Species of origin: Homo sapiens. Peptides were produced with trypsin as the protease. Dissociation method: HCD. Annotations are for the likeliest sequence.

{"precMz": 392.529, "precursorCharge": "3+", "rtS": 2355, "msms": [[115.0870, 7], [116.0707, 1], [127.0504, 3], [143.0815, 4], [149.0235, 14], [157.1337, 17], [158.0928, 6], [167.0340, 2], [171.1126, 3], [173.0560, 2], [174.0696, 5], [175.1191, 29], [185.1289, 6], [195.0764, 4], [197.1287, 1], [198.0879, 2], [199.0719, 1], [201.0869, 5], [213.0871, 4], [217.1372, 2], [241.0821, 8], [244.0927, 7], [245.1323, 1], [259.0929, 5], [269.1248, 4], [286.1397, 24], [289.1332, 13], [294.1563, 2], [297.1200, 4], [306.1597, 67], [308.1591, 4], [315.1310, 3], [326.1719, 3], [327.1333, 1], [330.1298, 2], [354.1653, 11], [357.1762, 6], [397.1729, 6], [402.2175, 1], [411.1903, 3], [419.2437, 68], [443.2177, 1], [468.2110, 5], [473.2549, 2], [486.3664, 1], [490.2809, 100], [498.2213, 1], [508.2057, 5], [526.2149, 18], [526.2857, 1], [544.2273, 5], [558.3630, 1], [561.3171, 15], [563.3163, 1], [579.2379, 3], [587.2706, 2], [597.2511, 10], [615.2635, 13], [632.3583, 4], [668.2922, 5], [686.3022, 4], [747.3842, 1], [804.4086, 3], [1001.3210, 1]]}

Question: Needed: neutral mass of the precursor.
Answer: First m/z − 1.00728, then × 3: 1174.565 Da.

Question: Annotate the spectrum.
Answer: 490.28: y4, 419.24: y3, 306.16: y2, 175.12: y1, 286.14: internal LGD, 526.21: b5-H2O, 157.13: internal AI-CO, 561.32: y5, 615.26: b6, 289.13: y2-NH3, 354.17: b3-H2O, 597.25: b6-H2O, 241.08: b2-H2O, 244.09: internal GDA, 115.09: internal AA-CO, 357.18: internal LGDA, 158.09: y1-NH3, 185.13: internal AI, 544.23: b5, 259.09: b2, 668.29: b7-H2O, 632.36: y6, 143.08: internal AA, 686.30: b7, 804.41: y8, 411.19: b4-H2O, 315.13: internal GDAA, 171.11: internal LG, 473.25: y4-NH3, 173.06: internal GD, 217.14: internal IM-CO, 587.27: a6, 402.22: y3-NH3, 245.13: internal IM, 747.38: y7

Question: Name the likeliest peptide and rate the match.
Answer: EELGDAAAIMR
Posterior probability: 99%
Next best: none close

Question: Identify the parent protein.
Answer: Advillin (AVIL, O75366), residues 727 to 737.

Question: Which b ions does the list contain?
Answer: b2, b5, b6 and b7.

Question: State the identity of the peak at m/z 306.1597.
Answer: The ion observed at m/z 306.1597 is y2. It represents the last 2 residues (MR), charge 1+.